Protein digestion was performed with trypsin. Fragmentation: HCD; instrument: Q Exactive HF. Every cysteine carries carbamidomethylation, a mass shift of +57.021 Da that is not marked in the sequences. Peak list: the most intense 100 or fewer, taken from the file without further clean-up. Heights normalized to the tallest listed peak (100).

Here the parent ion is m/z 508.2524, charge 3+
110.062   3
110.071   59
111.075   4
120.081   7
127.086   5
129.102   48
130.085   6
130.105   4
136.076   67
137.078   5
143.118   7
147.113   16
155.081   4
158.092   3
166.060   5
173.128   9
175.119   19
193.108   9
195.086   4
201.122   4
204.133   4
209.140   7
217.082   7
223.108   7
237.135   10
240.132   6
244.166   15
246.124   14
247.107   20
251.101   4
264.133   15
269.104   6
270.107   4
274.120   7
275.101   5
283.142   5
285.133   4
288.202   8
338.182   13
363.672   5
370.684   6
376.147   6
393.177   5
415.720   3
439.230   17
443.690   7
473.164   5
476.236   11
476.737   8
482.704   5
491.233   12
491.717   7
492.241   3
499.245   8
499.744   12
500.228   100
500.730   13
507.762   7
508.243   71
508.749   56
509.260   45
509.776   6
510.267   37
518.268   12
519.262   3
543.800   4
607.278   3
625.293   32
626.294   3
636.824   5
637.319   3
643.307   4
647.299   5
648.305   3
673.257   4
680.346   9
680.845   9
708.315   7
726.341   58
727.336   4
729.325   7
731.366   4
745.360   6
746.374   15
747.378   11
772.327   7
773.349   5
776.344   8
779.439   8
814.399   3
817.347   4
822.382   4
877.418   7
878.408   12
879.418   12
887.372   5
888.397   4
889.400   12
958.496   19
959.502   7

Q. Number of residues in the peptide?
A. Residues: 14.

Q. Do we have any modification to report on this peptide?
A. No reportable modification.

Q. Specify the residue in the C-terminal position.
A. Residue: arginine (R).

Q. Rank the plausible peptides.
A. YSGEKPETLGANTR (95%)

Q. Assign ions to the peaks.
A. 175.119 is y1, 518.268 is y5, 958.496 is y9, 543.800 is y10++, 636.824 is y12++, 680.346 is y13++, 251.101 is b2, 158.092 is y1-NH3, 773.349 is b7-H2O, 223.108 is a2, 136.076 is immonium Y, 137.078 is immonium Y isotope, 637.319 is y12++ isotope, 680.845 is y13++ isotope, 959.502 is y9 isotope
Probably co-isolated: QYTDATYR [z=2] - 338.182 is y2, 393.177 is b3, 439.230 is y3, 510.267 is y4, 625.293 is y5, 726.341 is y6, 889.400 is y7